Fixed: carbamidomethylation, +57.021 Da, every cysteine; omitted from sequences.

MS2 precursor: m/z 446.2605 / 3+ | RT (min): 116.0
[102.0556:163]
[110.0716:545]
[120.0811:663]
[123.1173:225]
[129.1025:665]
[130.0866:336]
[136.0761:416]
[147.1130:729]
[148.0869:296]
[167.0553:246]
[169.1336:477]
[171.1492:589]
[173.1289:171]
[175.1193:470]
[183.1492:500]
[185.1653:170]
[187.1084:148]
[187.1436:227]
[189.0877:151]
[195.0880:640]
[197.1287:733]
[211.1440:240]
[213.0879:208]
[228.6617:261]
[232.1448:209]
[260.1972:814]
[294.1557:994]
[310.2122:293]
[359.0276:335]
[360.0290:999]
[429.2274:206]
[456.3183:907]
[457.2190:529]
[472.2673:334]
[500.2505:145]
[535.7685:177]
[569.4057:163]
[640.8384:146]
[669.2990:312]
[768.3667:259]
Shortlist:
- GHVYPDVLPVLK (confidence 99%)
Elemental formula: C64H101N15O16
Calculated monoisotopic mass: 1335.7551 Da
Backbone bonds with an ion: 8 of 11
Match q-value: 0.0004
Protein match: Enolase-phosphatase E1 (F58H1.3, Q21012)
Species: Caenorhabditis elegans
Precursor neutral mass: 1335.760 Da
Peak assignments:
- y1, 147.1130
- y2, 260.1972
- y4, 456.3183
- y4(2+), 228.6617
- y5, 569.4057
- b2, 195.0880
- b3, 294.1557
- b4, 457.2190
- b6, 669.2990
- b7, 768.3667
- y1-18, 129.1025
- y1-17, 130.0866
- a4, 429.2274
- PV-28 internal, 169.1336
- LP-28 internal, 183.1492
- PV internal, 197.1287
- LP internal, 211.1440
- PD internal, 213.0879
- VLP internal, 310.2122
- Imm-H, 110.0716
- Imm-Y, 136.0761

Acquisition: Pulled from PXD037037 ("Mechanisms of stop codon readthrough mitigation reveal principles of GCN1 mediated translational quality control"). Species in the dataset: Caenorhabditis elegans and Homo sapiens. The protease here was trypsin. How were the spectra acquired? On Q Exactive HF, using HCD.